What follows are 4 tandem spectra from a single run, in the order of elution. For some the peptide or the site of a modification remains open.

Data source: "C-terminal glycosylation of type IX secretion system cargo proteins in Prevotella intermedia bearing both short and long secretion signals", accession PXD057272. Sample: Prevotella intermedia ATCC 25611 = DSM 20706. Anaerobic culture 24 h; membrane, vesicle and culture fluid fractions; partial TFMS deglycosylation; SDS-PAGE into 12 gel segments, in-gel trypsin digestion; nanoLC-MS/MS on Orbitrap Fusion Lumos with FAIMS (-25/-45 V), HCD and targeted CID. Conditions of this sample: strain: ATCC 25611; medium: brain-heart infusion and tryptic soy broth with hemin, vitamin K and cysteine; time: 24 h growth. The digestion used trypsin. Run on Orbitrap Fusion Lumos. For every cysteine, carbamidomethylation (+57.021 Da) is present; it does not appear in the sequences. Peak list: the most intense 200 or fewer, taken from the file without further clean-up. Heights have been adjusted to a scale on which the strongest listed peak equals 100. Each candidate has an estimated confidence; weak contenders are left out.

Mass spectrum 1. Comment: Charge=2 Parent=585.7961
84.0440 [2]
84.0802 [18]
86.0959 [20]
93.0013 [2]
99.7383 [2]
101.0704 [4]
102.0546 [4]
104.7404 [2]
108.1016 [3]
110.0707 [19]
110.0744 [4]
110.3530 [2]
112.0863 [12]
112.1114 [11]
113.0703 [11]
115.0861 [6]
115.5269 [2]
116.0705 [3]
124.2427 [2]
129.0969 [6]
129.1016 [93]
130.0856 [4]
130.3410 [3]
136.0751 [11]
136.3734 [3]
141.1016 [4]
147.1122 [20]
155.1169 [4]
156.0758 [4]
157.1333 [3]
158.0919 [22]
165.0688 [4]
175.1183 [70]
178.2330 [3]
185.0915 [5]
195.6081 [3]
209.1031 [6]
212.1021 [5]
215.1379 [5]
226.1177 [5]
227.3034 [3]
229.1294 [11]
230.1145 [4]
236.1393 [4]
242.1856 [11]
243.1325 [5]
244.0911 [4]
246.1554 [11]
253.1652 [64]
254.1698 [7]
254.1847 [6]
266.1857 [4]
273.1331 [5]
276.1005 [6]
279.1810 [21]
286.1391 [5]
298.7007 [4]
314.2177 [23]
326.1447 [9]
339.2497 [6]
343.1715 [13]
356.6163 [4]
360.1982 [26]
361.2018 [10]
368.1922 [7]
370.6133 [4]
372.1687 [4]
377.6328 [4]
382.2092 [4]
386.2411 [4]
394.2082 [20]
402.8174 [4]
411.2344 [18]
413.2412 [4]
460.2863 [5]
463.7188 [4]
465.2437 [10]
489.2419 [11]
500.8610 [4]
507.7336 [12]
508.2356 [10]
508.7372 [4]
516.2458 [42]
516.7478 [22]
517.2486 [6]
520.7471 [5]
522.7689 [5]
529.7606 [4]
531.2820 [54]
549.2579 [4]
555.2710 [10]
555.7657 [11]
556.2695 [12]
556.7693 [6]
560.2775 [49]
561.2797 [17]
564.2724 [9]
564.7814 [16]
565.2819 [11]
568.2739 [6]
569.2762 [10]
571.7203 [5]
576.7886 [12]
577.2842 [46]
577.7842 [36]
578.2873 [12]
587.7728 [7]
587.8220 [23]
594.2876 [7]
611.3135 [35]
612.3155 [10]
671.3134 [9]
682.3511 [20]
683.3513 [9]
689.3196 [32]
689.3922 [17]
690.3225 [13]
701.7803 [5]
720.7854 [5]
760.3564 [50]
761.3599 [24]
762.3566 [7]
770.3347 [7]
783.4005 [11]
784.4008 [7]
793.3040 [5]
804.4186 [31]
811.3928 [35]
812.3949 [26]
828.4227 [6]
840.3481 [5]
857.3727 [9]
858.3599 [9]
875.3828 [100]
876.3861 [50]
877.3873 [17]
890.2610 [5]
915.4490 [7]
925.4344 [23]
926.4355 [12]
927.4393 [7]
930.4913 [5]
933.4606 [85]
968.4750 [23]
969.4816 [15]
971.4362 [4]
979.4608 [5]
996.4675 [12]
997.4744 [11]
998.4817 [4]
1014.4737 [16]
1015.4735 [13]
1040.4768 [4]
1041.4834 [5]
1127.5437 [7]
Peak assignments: no assignments
Peptide matches: no reliable match

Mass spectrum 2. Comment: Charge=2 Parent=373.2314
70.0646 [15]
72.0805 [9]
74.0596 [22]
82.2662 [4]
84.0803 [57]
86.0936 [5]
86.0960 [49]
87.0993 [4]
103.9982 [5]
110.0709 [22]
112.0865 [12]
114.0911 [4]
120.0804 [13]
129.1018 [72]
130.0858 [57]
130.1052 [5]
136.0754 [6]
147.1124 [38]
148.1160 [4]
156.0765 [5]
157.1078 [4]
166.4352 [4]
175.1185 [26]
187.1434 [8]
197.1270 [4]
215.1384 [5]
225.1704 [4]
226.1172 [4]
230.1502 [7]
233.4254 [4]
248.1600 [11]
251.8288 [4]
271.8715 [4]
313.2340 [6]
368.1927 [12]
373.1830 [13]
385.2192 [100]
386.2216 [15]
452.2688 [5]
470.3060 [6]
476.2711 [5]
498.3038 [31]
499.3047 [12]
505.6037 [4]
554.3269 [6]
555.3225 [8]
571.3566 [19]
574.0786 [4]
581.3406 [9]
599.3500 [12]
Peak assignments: no assignments
Peptide matches: no reliable match

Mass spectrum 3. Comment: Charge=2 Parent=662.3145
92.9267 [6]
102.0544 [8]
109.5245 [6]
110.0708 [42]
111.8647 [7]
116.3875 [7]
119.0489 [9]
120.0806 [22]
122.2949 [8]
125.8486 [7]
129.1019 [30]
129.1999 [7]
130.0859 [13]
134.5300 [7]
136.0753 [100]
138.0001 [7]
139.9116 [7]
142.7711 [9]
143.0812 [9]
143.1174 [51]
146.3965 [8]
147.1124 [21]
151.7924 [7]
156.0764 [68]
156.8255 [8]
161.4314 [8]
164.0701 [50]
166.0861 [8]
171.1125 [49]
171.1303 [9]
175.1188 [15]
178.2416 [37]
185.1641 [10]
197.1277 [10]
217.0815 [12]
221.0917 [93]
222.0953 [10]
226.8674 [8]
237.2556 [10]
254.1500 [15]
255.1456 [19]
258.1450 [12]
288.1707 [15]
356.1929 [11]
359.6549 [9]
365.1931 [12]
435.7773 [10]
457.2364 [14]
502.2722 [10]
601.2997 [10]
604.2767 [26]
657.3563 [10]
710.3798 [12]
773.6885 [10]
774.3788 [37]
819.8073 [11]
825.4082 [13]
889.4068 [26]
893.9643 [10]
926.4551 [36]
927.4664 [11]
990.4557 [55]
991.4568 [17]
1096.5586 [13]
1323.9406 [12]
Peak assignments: no assignments
Peptide matches: none found

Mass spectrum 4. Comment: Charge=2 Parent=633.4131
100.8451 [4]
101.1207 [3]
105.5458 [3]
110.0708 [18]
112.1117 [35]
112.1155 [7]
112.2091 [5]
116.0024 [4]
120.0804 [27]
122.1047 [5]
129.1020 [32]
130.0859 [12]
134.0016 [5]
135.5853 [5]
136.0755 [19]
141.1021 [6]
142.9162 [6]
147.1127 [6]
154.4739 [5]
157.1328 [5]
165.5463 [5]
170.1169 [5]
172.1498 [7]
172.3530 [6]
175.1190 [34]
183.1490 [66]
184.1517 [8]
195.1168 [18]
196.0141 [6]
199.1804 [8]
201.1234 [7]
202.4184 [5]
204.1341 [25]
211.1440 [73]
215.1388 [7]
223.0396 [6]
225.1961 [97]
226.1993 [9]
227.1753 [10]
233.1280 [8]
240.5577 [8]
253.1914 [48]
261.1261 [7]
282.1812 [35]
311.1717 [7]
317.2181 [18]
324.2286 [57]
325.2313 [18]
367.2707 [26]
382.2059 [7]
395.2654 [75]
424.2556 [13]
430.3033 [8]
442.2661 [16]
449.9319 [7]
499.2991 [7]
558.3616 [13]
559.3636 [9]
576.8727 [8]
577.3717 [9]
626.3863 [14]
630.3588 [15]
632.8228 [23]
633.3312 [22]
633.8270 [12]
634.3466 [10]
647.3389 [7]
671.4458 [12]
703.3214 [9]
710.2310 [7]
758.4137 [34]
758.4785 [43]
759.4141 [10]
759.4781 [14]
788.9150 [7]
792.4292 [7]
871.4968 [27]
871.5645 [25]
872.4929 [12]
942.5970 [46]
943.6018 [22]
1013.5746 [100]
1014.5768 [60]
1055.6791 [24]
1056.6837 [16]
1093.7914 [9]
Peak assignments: no assignments
Peptide matches: unknown